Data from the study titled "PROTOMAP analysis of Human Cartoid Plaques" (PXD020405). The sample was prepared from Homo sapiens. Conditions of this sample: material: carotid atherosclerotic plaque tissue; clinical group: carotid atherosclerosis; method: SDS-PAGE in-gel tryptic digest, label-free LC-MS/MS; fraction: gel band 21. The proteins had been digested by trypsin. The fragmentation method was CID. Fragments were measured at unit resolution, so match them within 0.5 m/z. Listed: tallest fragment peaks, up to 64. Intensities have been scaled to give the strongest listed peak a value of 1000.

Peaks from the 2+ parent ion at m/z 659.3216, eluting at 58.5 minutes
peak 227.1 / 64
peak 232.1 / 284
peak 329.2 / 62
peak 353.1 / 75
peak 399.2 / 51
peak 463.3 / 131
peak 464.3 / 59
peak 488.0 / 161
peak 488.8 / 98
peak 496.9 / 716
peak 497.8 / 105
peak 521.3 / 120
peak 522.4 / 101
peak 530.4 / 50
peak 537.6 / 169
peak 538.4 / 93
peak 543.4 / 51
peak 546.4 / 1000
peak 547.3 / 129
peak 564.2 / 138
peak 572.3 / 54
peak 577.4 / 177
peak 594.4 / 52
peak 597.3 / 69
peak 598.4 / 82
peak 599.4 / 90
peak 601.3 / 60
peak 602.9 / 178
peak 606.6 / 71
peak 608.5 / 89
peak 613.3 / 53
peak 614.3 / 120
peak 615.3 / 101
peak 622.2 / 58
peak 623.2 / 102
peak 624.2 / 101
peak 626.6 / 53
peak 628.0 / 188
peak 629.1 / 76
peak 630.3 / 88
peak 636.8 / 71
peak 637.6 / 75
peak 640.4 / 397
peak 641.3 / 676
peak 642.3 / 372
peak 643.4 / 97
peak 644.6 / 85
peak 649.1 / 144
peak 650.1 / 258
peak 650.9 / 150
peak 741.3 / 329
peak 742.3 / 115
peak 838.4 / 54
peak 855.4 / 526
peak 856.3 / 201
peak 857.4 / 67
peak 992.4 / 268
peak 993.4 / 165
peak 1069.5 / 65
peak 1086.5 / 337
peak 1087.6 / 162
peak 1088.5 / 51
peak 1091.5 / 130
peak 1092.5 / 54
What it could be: {"LIVHNGYC(pam)DGR": "70%", "another sequence or form": "30%"}
Precursor neutral mass: 1316.629 Da
Assigned peaks:
ion	m/z
b2	227.1
y2	232.1
y3-H2O	329.2
b7²⁺	399.2
b4	463.3
y8²⁺	496.9
y4	521.3
y9²⁺	546.4
b10²⁺	572.3
b5	577.4
y10²⁺	602.9
y6	741.3
y6 13C	742.3
y7-NH3	838.4
y7	855.4
y7 13C	856.3
y8	992.4
y8 13C	993.4
b9-NH3	1069.5
b9	1086.5
b9 13C	1087.6
y9	1091.5
y9 13C	1092.5